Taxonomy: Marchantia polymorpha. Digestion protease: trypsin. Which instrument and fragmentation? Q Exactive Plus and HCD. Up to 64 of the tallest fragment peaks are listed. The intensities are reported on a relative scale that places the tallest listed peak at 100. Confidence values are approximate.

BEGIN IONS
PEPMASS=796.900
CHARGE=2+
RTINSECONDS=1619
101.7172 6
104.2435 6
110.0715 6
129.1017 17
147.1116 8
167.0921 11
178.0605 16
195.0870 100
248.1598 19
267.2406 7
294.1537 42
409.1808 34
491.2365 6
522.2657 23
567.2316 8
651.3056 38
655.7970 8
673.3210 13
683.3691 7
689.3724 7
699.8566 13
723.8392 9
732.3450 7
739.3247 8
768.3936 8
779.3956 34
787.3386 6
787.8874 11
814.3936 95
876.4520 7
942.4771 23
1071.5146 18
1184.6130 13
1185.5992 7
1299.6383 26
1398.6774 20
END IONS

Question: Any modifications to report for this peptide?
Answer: None.

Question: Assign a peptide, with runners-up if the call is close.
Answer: GHVDLEKPPEQDTK (prob. 0.99)

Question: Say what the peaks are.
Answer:
ion	m/z
y1	147.1116
y2	248.1598
y4	491.2365
y7	814.3936
y8	942.4771
y9	1071.5146
y10	1184.6130
y11	1299.6383
y12^2+	699.8566
y13^2+	768.3936
b2	195.0870
b3	294.1537
b4	409.1808
b5	522.2657
b6	651.3056
b7	779.3956
b8	876.4520
b12^2+	673.3210
b13^2+	723.8392
y1-18	129.1017
a2	167.0921
precursor-18^2+	787.8874
imm(H)	110.0715

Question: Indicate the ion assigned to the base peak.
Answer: The signal at m/z 195.0870 is annotated b2: the first 2 residues (GH), charge 1+.